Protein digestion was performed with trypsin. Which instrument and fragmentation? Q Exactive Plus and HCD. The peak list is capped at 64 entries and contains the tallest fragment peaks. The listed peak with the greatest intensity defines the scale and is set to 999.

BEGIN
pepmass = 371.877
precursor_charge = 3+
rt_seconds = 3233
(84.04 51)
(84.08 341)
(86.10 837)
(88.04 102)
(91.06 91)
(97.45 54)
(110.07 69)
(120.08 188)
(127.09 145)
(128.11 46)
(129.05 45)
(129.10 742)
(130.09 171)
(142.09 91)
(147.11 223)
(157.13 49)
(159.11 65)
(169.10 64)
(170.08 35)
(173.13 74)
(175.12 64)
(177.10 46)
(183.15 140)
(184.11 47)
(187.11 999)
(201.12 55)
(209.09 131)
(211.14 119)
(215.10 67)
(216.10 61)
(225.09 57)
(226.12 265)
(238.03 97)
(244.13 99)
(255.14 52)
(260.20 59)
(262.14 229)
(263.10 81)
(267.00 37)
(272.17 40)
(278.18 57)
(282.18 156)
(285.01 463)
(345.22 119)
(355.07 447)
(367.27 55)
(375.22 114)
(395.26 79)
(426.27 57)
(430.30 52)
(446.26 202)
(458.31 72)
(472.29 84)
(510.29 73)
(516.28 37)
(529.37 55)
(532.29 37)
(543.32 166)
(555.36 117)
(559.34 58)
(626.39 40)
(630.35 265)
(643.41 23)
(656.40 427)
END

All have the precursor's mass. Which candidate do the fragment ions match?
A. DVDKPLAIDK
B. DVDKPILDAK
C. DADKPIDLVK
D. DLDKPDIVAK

Pick A, DVDKPLAIDK. Totals of matched b and y ions: 7 for A, 5 for B, 1 for C and 3 for D.

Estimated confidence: 99%
Peak annotations: 84.08 is imm. K-NH3; 86.10 is imm. L/I; 88.04 is a1; 129.10 is y1-H2O; 130.09 is y1-NH3; 147.11 is y1; 187.11 is a2; 215.10 is b2; 244.13 is y2-H2O; 262.14 is y2; 282.18 is int. PLA; 375.22 is y3; 395.26 is int. PLAI; 446.26 is y4; 510.29 is int. PLAID; 559.34 is y5; 656.40 is y6